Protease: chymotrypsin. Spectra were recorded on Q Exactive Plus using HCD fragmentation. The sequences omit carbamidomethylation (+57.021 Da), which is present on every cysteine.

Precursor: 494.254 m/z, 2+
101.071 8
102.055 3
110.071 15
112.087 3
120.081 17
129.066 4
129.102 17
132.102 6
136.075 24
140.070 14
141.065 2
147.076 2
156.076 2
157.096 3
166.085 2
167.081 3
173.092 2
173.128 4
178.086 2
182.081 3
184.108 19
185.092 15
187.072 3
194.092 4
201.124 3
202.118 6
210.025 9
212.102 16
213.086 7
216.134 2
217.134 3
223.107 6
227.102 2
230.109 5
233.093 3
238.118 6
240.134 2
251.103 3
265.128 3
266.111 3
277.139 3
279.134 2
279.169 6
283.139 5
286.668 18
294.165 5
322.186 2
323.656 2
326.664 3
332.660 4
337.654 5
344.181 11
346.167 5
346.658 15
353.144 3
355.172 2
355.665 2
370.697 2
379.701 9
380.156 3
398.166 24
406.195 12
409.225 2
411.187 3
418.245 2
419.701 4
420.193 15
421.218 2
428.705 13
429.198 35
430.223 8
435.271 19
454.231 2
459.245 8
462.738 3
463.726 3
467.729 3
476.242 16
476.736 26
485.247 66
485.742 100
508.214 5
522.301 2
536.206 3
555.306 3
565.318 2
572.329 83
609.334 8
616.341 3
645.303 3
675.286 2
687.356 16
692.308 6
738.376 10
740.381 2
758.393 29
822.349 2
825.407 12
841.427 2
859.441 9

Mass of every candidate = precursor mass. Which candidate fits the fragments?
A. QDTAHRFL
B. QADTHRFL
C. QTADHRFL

C; QTADHRFL.

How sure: very high, 99%
What each peak is:
y1: 132.102
y2: 279.169
y3: 435.271
y4: 572.329
y4++: 286.668
y5: 687.356
y5++: 344.181
y6: 758.393
y6++: 379.701
y7: 859.441
y7++: 430.223
b6++: 355.172
b7++: 428.705
y3-NH3: 418.245
y4-NH3: 555.306
y6-H2O: 740.381
y6-H2O++: 370.697
y7-H2O: 841.427
y7-H2O++: 421.218
b2-H2O: 212.102
b2-NH3: 213.086
b3-H2O: 283.139
b4-H2O: 398.166
b5-NH3: 536.206
b6-NH3: 692.308
b6-H2O++: 346.167
b6-NH3++: 346.658
b7-H2O++: 419.701
b7-NH3++: 420.193
a1: 101.071
a2: 202.118
parent-H2O++: 485.247
parent-NH3++: 485.742
internal TA: 173.092
internal AD: 187.072
internal HR: 294.165
immonium H: 110.071
immonium R-NH3: 112.087
immonium F: 120.081